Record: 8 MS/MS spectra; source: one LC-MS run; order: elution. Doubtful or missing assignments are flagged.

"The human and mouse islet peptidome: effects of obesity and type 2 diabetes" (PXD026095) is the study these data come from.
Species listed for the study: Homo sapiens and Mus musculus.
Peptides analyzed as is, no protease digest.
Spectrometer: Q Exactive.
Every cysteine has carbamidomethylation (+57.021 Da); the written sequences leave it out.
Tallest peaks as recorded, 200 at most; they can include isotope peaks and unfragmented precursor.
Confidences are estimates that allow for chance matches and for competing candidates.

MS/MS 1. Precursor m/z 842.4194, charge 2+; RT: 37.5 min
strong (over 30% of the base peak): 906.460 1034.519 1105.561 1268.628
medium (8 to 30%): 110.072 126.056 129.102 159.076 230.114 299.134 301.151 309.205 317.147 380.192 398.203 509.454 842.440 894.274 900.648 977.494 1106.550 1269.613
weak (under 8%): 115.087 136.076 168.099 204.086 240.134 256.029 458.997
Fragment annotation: 136.076 = imm(Y) | 159.076 = b2 | 230.114 = b3 | 299.134 = b4-H2O | 317.147 = b4 | 398.203 = b5-H2O | 906.460 = y10 | 977.494 = y11 | 1034.519 = y12 | 1105.561 = y13 | 1268.628 = y14
Potential peptides: {"SAASVYAGAGGSGSRISVS": "90%"}

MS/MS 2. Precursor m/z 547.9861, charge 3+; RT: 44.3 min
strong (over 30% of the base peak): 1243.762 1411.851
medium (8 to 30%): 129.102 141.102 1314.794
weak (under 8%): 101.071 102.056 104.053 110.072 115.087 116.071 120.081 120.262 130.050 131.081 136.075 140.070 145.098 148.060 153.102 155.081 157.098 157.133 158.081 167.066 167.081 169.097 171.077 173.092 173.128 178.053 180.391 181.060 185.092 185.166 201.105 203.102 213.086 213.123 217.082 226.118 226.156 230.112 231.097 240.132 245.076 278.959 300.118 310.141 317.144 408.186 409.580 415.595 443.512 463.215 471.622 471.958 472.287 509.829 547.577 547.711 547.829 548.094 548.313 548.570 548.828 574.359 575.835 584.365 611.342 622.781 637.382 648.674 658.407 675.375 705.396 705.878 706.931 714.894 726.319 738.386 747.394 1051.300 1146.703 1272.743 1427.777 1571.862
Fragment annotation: 101.071 = imm(Q) | 102.056 = a1 | 116.071 = y1 | 141.102 = internal PA-CO | 169.097 = internal PA | 203.102 = a2 | 213.086 = b2-H2O | 213.123 = y2 | 226.118 = internal PQ | 231.097 = b2 | 310.141 = b3-H2O | 509.829 = y9^2 | 1146.703 = y10 | 1243.762 = y11 | 1314.794 = y12 | 1411.851 = y13
Potential peptides: {"ETPAPQVPARRLLPP": "99%"}
Taxon: Homo sapiens

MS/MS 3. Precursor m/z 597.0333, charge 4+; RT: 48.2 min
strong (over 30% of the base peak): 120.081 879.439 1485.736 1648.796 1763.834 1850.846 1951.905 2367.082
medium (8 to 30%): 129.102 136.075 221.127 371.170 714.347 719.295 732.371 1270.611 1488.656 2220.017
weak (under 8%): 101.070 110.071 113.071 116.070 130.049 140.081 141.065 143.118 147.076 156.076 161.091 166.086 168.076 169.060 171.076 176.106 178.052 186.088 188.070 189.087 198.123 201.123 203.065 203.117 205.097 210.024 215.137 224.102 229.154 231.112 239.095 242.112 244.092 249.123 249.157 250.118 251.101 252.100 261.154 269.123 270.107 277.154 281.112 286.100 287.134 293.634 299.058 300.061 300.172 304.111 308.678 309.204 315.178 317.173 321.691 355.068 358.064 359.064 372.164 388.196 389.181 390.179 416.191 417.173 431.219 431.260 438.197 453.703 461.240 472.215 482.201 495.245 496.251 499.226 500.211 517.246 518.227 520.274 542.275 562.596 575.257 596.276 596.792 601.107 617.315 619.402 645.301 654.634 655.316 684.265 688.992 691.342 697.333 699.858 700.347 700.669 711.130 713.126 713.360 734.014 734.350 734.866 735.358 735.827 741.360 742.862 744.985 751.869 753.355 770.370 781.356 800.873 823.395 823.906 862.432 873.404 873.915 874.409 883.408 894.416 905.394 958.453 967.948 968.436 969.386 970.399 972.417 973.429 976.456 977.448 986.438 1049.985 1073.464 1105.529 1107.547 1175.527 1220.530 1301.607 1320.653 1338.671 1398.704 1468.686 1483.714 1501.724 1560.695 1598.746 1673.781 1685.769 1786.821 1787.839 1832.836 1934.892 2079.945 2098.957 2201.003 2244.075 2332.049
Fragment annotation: 101.070 = a1 | 120.081 = imm(F) | 136.075 = imm(Y) | 161.091 = internal TS-CO | 166.086 = y1 | 168.076 = b2-H2O | 169.060 = b2-NH3 | 171.076 = internal TS-H2O | 186.088 = b2 | 189.087 = internal TS | 203.065 = internal SD | 221.127 = internal TF-CO | 231.112 = internal TF-H2O | 244.092 = internal QD | 249.123 = internal TF | 249.157 = internal YL-CO | 251.101 = internal YS | 269.123 = b3-H2O | 270.107 = b3-NH3 | 277.154 = internal YL | 281.112 = y2 | 286.100 = internal TSD-H2O | 287.134 = b3 | 304.111 = internal TSD | 388.196 = y6-NH3^2 | 416.191 = b4-H2O | 417.173 = b4-NH3 | 431.219 = y7-H2O^2 | 518.227 = b5-NH3 | 520.274 = internal KYLD | 691.342 = y11-NH3^2 | 699.858 = y11^2 | 719.295 = b7-H2O | 734.014 = y18^3 | 734.866 = y12-NH3^2 | 873.404 = y14-H2O^2 | 879.439 = y7 | 967.948 = y16-NH3^2 | 969.386 = b9-H2O | 976.456 = y16^2 | 977.448 = y8-NH3 | 1049.985 = y17^2 | 1107.547 = y9 | 1270.611 = y10 | 1398.704 = y11 | 1485.736 = y12 | 1488.656 = b13-H2O | 1648.796 = y13 | 1763.834 = y14 | 1832.836 = y15-H2O | 1850.846 = y15 | 1934.892 = y16-NH3 | 1951.905 = y16 | 2098.957 = y17 | 2220.017 = b19
Potential peptides: {"QGTFTSDYSKYLDSRRAQDF": "99%"}

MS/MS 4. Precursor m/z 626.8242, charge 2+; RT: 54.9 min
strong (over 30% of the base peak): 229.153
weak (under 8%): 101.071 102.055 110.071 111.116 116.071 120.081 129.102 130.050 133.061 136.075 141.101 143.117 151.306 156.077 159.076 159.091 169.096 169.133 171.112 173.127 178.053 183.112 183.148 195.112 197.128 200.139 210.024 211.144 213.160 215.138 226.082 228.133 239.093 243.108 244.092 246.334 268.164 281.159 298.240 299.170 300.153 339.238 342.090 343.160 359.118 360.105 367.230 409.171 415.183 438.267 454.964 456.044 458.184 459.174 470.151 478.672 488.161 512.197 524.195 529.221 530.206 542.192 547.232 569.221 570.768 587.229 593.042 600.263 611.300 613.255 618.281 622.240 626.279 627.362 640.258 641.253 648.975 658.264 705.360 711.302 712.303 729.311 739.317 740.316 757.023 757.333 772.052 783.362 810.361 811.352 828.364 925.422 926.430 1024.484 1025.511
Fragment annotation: 101.071 = imm(Q) | 102.055 = imm(E) | 141.101 = internal AP-CO | 143.117 = a2 | 169.096 = internal AP | 169.133 = internal PV-CO | 171.112 = b2 | 197.128 = internal PV | 200.139 = internal QV-CO | 211.144 = y2-H2O | 228.133 = internal QV | 229.153 = y2 | 244.092 = internal DQ | 268.164 = internal VAP | 299.170 = internal QVA | 300.153 = b3 | 342.090 = internal EDD-H2O | 343.160 = internal DQV | 359.118 = internal DDQ | 360.105 = internal EDD | 367.230 = internal VAPV | 415.183 = b4 | 458.184 = internal DDQV | 488.161 = internal EDDQ | 512.197 = b5-H2O | 530.206 = b5 | 640.258 = b6-H2O | 658.264 = b6 | 739.317 = b7-H2O | 740.316 = b7-H2O M+1 | 757.333 = b7 | 810.361 = b8-H2O | 828.364 = b8 | 925.422 = b9 | 926.430 = b9 M+1 | 1024.484 = b10
Potential peptides: {"AVEDDQVAPVPL": "99%"}
Taxon: Homo sapiens

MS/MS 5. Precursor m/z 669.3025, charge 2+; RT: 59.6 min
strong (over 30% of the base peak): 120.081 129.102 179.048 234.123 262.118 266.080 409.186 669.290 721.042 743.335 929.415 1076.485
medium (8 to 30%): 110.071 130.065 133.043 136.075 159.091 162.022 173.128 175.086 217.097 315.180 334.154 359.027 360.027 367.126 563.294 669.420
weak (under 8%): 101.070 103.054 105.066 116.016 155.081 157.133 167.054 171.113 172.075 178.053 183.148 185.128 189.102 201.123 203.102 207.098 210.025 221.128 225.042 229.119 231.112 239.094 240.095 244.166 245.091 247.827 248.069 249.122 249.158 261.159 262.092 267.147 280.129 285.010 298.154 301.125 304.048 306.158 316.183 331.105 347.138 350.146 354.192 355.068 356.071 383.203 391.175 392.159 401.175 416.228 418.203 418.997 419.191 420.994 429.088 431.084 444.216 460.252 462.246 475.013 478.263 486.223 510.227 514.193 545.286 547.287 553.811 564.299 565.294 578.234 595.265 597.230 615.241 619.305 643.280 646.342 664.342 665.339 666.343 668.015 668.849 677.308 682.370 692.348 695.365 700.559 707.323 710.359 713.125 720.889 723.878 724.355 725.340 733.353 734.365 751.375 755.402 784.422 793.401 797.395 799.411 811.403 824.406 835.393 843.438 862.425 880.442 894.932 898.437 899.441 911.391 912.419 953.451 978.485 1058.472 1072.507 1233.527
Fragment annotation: 120.081 = imm(F) | 133.043 = imm(C(cam)) | 159.091 = imm(W) | 179.048 = y1 | 221.128 = internal TF-CO | 231.112 = internal TF-H2O | 234.123 = a2 | 245.091 = b2-NH3 | 248.069 = y2-H2O | 249.122 = internal TF | 262.118 = b2 | 266.080 = y2 | 306.158 = internal FW-CO | 315.180 = internal WK | 316.183 = internal WK M+1 | 334.154 = internal FW | 367.126 = y3 | 391.175 = b3-H2O | 392.159 = b3-NH3 | 409.186 = b3 | 416.228 = internal WKT | 462.246 = internal FWK | 478.263 = internal KTFT | 514.193 = y4 | 563.294 = internal FWKT | 564.299 = internal FWKT M+1 | 578.234 = b4-NH3 | 595.265 = b4 | 597.230 = y5-H2O | 615.241 = y5 | 743.335 = y6 | 824.406 = b6 | 929.415 = y7 | 1058.472 = y8-H2O | 1076.485 = y8
Potential peptides: {"NFFWKTFTSC": "99%"}

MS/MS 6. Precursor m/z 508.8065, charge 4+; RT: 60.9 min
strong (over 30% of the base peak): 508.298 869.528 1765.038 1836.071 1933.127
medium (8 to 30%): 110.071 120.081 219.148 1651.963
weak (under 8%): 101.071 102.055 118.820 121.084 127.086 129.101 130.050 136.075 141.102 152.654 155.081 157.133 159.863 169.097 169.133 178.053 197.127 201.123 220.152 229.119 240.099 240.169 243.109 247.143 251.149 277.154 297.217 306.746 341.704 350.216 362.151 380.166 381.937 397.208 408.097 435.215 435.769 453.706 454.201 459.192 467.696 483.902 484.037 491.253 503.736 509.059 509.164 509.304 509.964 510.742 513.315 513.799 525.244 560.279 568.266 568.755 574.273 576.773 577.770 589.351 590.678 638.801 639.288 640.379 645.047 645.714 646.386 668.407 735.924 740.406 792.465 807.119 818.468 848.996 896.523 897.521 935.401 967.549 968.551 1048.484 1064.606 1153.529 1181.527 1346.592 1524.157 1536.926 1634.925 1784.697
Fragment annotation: 127.086 = internal GP-CO | 141.102 = internal PA-CO | 155.081 = internal GP | 169.097 = internal PA | 169.133 = a2 | 197.127 = b2 | 201.123 = internal ID-CO | 229.119 = internal ID | 240.169 = a3 | 341.704 = y6-NH3^2 | 350.216 = y6^2 | 397.208 = internal PAID | 484.037 = y18^4 | 645.047 = y18^3 | 869.528 = y8 | 1536.926 = y14 | 1634.925 = y15-NH3 | 1651.963 = y15 | 1765.038 = y16 | 1836.071 = y17 | 1933.127 = y18
Potential peptides: {"VPAIDLARVLDLGPITRRG": "90%"}
Taxon: Homo sapiens

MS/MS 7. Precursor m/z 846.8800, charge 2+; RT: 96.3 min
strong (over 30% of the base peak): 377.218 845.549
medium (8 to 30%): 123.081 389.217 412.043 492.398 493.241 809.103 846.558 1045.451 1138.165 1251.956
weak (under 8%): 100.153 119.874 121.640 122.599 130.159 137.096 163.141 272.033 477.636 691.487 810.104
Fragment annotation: -
Potential peptides: no confident match

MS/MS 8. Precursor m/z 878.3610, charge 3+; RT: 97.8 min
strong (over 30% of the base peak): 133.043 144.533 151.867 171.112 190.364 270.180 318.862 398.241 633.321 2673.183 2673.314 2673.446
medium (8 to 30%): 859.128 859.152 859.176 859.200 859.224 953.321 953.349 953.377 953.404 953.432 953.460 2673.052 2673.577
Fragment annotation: -
Potential peptides: unassigned